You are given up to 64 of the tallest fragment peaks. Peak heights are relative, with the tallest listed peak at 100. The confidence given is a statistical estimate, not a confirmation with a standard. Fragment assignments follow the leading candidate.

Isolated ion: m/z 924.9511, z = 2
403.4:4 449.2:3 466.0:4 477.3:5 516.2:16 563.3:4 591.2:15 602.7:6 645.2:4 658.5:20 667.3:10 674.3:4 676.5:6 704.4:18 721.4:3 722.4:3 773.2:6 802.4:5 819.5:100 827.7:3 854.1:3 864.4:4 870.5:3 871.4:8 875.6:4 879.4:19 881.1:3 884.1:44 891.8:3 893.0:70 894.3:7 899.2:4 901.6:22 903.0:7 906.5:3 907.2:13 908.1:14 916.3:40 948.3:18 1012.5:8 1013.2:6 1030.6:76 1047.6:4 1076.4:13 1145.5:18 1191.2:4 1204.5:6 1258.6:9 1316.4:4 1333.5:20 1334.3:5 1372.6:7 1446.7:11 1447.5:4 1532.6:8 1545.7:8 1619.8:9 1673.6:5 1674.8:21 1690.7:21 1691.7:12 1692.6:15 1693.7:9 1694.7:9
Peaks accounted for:
403.4 y(3)+ +VER
516.2 y(4)+ +L
645.2 y(5)+ +E
901.6 y(7)+ +QQ
1030.6 y(8)+ +E
1145.5 y(9)+ +D
1258.6 y(10)+ +L
1372.6 y(11)+ +N
1532.6 y(12)+ +C[Carbamidomethyl]
477.3 b(2)+ +[TMT6plex]-SC[Carbamidomethyl]
591.2 b(3)+ +N
704.4 b(4)+ +L
819.5 b(5)+ +D
948.3 b(6)+ +E
1076.4 b(7)+ +Q
1204.5 b(8)+ +Q
1333.5 b(9)+ +E
1446.7 b(10)+ +L
1545.7 b(11)+ +V
1674.8 b(12)+ +E
1012.5 y(8)-H2O+
802.4 b(5)-NH3+
1316.4 b(9)-NH3+
449.2 a(2)+
563.3 a(3)+
676.5 a(4)+
916.3 parent-H2O++
1447.5 b(10)+ iso1
Putative IDs:
* [TMT6plex]-SC[Carbamidomethyl]NLDEQQELVER - firm
PTMs: a TMT 6/10/11-plex tag on the N-terminus and carbamidomethylation on C2
Chemical formula: C72[13C]4H126N21[15N]O29S
Explained intensity: 56%
From protein: Receptor-type tyrosine-protein phosphatase C (PTPRC, P08575)
Protein's organism: Homo sapiens
Observed mass: 1847.888 Da

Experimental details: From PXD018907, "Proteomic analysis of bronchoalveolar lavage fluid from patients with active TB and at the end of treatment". This sample is of Homo sapiens origin. Protein cleavage by trypsin. Measured on Orbitrap Fusion Lumos (CID). Expect fragment mass errors of up to 0.5 m/z.